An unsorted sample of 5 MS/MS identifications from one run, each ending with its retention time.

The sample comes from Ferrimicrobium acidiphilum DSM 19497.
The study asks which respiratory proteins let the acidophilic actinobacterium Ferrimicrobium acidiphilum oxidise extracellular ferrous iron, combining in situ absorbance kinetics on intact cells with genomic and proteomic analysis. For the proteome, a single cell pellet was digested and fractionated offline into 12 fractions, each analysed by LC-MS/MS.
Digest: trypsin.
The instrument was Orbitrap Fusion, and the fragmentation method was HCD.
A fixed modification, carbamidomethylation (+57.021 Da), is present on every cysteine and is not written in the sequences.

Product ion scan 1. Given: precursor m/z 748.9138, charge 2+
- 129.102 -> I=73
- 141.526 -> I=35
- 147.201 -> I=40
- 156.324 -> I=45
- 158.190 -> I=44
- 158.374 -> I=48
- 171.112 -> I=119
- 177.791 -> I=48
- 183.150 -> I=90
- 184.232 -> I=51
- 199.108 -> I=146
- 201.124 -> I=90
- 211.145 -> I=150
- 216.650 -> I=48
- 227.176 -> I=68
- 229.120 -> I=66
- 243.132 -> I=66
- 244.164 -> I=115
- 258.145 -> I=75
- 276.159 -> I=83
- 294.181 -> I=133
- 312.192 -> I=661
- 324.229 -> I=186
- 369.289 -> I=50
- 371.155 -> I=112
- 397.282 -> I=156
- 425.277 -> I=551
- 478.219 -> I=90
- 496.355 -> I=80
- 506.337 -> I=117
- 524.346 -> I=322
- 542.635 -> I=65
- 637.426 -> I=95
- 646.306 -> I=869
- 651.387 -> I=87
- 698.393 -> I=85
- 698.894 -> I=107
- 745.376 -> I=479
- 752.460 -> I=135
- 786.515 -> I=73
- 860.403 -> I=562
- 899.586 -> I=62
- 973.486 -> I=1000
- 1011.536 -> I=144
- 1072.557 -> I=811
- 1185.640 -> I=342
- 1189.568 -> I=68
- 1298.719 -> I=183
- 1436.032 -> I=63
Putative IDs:
#1 TPLLVIDVPASDEK (0.99)
Marked peaks: 973.486 y9, 646.306 y6, 1072.557 y10, 312.192 b3, 860.403 y8, 425.277 b4, 745.376 y7, 1185.640 y11, 524.346 b5, 324.229 int(PLL), 1298.719 y12, 397.282 a4, 211.145 int(PL), 199.108 b2, 752.460 b7, 294.181 b3-H2O, 171.112 a2, 506.337 b5-H2O, 371.155 int(PASD), 698.894 y13²⁺+i, 637.426 b6, 183.150 int(PL-CO), 478.219 y4, 201.124 int(ID-CO), 698.393 y13²⁺, 276.159 y2, 258.145 y2-H2O, 129.102 y1-H2O, 227.176 int(LL), 229.120 int(ID)
Retention time: 35.3 min

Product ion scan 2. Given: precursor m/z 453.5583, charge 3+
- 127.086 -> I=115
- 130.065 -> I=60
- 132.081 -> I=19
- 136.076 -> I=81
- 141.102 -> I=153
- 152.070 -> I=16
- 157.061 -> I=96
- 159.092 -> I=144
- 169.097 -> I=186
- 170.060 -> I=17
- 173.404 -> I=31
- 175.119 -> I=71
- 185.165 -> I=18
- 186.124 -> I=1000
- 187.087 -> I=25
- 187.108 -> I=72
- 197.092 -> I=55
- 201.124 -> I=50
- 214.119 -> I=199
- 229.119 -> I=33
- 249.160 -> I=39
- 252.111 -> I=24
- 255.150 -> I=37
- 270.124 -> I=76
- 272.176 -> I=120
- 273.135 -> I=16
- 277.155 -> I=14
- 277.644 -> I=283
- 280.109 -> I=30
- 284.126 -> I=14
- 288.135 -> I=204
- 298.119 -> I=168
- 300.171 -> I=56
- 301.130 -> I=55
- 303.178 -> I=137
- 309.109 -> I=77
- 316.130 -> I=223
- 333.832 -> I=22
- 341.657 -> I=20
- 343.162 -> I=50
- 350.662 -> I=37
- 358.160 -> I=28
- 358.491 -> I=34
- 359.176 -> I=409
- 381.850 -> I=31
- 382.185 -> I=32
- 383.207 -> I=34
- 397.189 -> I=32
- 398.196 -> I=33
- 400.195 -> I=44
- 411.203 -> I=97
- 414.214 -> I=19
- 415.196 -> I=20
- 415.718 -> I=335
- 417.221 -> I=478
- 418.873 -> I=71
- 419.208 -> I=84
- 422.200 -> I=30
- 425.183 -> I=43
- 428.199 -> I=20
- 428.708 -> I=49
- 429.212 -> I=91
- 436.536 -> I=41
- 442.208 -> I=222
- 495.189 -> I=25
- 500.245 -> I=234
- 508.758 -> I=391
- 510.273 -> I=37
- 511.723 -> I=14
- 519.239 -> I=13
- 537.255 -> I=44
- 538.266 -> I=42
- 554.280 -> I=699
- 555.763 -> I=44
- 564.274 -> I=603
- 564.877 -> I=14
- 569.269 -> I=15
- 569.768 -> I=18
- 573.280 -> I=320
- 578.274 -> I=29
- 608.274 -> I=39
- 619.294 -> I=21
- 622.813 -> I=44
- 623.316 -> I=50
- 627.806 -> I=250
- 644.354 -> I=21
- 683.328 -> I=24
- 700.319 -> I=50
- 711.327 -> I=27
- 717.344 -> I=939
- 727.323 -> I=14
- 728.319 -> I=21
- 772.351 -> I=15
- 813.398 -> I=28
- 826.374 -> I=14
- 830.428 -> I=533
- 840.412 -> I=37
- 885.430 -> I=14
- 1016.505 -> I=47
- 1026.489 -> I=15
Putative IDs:
#1 NVEWLYHNGAR (0.99)
Marked peaks: 186.124 a2, 717.344 y6, 554.280 y5, 564.274 y9-H2O²⁺, 830.428 y7, 417.221 y4, 359.176 y6²⁺, 508.758 y8²⁺, 415.718 y7²⁺, 573.280 y9²⁺, 277.644 y5²⁺, 500.245 y8-NH3²⁺, 316.130 int(EW), 288.135 int(EW-CO), 214.119 b2, 298.119 int(EW-H2O), 159.092 imm W, 303.178 y3, 272.176 int(WL-CO), 411.203 int(EWL-H2O), 429.212 int(EWL), 136.076 imm Y, 175.119 y1, 300.171 int(WL), 197.092 b2-NH3, 301.130 int(YH), 201.124 int(VE-CO), 343.162 b3, 700.319 y6-NH3, 623.316 y10²⁺+i, 1016.505 y8, 537.255 y5-NH3, 400.195 y4-NH3, 622.813 y10²⁺, 249.160 int(LY-CO), 350.662 y6-NH3²⁺, 229.119 int(VE), 397.189 int(VEW-H2O), 813.398 y7-NH3, 252.111 int(HN), 415.196 int(VEW), 414.214 int(LYH), 273.135 int(YH-CO), 277.155 int(LY)
Retention time: 25.8 min

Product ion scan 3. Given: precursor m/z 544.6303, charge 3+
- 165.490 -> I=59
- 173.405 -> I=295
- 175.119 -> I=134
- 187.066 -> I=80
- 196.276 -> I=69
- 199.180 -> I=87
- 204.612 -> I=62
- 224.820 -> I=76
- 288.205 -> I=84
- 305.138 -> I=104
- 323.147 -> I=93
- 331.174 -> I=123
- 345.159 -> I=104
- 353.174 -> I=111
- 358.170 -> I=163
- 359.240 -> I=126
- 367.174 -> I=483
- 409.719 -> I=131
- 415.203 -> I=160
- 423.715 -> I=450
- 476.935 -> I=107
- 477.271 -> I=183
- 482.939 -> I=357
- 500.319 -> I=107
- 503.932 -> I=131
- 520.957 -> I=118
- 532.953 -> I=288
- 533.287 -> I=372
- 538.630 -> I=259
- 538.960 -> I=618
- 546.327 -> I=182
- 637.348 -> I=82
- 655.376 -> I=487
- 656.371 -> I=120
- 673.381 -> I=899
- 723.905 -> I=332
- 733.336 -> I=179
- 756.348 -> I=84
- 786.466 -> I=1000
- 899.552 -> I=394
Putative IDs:
#1 ANHTATHLLQWALR (0.99)
Marked peaks: 786.466 y6, 673.381 y5, 538.960 precursor-NH3³⁺, 655.376 y11²⁺, 367.174 b7²⁺, 423.715 b8²⁺, 899.552 y7, 482.939 y12³⁺, 723.905 y12²⁺, 538.630 precursor-H2O³⁺, 733.336 b7, 358.170 b7-H2O²⁺, 415.203 b8-NH3²⁺, 175.119 y1, 359.240 y3, 520.957 y13³⁺, 305.138 b3-H2O, 323.147 b3, 288.205 y2
Retention time: 33.5 min

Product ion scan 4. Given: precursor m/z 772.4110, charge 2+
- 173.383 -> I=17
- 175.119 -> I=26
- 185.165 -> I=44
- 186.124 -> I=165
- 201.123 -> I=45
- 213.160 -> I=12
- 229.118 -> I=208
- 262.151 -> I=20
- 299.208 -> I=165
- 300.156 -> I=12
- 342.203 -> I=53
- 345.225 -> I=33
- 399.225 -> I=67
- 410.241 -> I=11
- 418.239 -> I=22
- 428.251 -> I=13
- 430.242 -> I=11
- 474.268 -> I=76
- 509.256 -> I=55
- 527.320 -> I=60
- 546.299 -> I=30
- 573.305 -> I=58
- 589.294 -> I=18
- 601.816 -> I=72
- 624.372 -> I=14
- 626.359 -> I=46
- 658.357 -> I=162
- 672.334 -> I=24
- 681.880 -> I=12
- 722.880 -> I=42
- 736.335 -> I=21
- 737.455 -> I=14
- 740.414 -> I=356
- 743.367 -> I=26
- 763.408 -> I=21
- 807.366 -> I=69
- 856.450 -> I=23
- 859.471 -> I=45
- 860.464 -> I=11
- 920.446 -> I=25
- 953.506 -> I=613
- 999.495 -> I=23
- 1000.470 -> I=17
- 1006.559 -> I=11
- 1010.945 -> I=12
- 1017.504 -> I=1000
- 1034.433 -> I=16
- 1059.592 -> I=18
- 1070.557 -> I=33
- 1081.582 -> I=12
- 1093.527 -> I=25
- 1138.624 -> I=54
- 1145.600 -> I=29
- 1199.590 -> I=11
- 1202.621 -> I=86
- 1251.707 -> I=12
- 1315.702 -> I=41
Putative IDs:
#1 VELGKPIAM[Oxidation]DEGLR (0.99)
Marked peaks: 1017.504 y9, 953.506 y9-CH4SO, 740.414 precursor-CH4SO²⁺, 229.118 b2, 299.208 int(LGK), 186.124 int(GK), 658.357 y12²⁺, 1202.621 y11, 474.268 y4, 601.816 y11²⁺, 807.366 y7, 399.225 b4, 527.320 b5, 573.305 y10²⁺, 509.256 y9²⁺, 1138.624 y11-CH4SO, 342.203 b3, 626.359 y12-CH4SO²⁺, 201.123 a2, 722.880 y13²⁺, 1315.702 y12, 345.225 y3, 1070.557 b10, 1145.600 y10, 175.119 y1, 743.367 y7-CH4SO, 920.446 y8, 672.334 y6-CH4SO, 856.450 y8-CH4SO, 999.495 y9-H2O, 763.408 precursor-H2O²⁺, 736.335 y6, 589.294 y5, 1000.470 y9-NH3, 737.455 b7, 624.372 b6, 428.251 int(ELGK), 1251.707 y12-CH4SO, 300.156 int(ELG), 1006.559 b10-CH4SO, 1199.590 b11
Retention time: 25.4 min

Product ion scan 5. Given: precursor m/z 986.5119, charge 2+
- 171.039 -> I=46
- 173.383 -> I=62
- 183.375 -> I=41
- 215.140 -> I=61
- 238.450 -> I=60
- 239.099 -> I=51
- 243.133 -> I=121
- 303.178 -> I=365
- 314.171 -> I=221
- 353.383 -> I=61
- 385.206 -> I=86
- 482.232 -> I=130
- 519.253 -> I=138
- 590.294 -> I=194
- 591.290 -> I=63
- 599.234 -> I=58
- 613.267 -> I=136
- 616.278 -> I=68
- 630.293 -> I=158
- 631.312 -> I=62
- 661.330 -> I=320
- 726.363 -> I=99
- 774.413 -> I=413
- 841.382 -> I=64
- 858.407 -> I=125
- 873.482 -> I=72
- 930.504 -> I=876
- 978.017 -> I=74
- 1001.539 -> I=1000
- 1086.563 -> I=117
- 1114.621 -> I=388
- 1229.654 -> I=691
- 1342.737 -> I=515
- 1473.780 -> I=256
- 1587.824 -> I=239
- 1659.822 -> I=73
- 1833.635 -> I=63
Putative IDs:
#1 LEAANMLDIAGVLAATDQR (0.99)
Marked peaks: 1001.539 y10, 930.504 y9, 1229.654 y12, 1342.737 y13, 774.413 y7, 1114.621 y11, 303.178 y2, 661.330 y6, 1473.780 y14, 1587.824 y15, 314.171 b3, 590.294 y5, 630.293 b6, 519.253 y4, 613.267 b6-NH3, 482.232 b5-NH3, 858.407 b8, 243.133 b2, 385.206 b4, 873.482 y8, 841.382 b8-NH3, 215.140 a2
Retention time: 49.1 min